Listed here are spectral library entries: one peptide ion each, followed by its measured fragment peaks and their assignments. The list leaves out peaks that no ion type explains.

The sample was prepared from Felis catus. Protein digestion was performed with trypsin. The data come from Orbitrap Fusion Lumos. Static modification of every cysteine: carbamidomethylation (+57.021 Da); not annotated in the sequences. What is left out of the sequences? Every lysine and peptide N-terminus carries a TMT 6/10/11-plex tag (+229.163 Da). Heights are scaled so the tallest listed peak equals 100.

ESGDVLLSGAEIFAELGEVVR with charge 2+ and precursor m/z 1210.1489
[
[175.118, 16] "y1"
[230.169, 23] "intact tag"
[331.217, 17] "a1"
[359.212, 25] "b1"
[373.254, 6] "y3"
[446.245, 8] "b2"
[559.320, 6] "y5"
[618.292, 100] "b4"
[672.402, 16] "y6"
[717.359, 41] "b5"
[830.444, 43] "b6"
[872.481, 13] "y8"
[943.528, 25] "b7"
[1019.552, 8] "y9"
[1030.562, 12] "b8"
[1132.632, 16] "y10"
[1287.653, 14] "b11"
[1389.729, 25] "y13"
[1400.732, 10] "b12"
[1476.758, 26] "y14"
[1589.850, 20] "y15"
[1702.938, 13] "y16"
[1801.998, 11] "y17"
]
Conf.: confident, 99%

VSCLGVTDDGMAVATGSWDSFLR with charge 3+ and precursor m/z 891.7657
[
[104.052, 20] "imm. M"
[159.091, 10] "imm. W"
[175.118, 21] "y1"
[230.170, 22] "intact tag"
[288.082, 10] "DDG internal"
[288.202, 9] "y2"
[329.236, 10] "b1"
[332.108, 17] "TDD internal"
[389.129, 17] "TDDG internal"
[522.302, 44] "y4"
[561.269, 9] "y10-H2O²⁺"
[576.300, 22] "b3"
[637.329, 20] "y5"
[689.385, 40] "b4"
[746.405, 82] "b5"
[817.477, 15] "a6"
[823.409, 11] "y6"
[845.472, 100] "b6"
[910.442, 15] "y7"
[946.523, 15] "b7"
[967.462, 55] "y8"
[1068.508, 51] "y9"
[1121.530, 17] "y10-H2O"
[1139.544, 77] "y10"
[1176.579, 16] "b9"
[1233.594, 75] "b10"
[1238.612, 30] "y11"
[1309.646, 19] "y12"
[1435.676, 12] "b12"
]
Conf.: confident, 99%

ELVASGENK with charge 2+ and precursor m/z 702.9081
[
[230.169, 100] "intact tag"
[331.217, 16] "a1"
[359.212, 58] "b1"
[376.275, 43] "y1"
[472.295, 55] "b2"
[490.317, 16] "y2"
[571.363, 57] "b3"
[642.401, 31] "b4"
[676.381, 18] "y4"
[693.902, 16] "p-H2O²⁺"
[763.412, 39] "y5"
[834.448, 59] "y6"
[915.495, 18] "b7"
[933.516, 39] "y7"
[1029.542, 21] "b8"
]
Conf.: confident, 99%

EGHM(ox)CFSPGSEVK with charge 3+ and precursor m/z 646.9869
[
[230.169, 58] "intact tag"
[277.149, 42] "b3²⁺"
[350.667, 40] "b4²⁺"
[376.275, 68] "y1"
[416.233, 13] "b2"
[423.249, 26] "y6²⁺"
[430.682, 40] "b5²⁺"
[475.342, 40] "y2"
[538.727, 18] "b7-H2O²⁺"
[539.228, 23] "b7-H2O²⁺ M+1"
[553.291, 56] "b3"
[604.383, 18] "y3"
[691.416, 30] "y4"
[700.327, 14] "b4"
[748.438, 45] "y5"
[845.489, 100] "y6"
[932.521, 27] "y7"
[933.524, 27] "y7 M+1"
]
Conf.: confident, 99%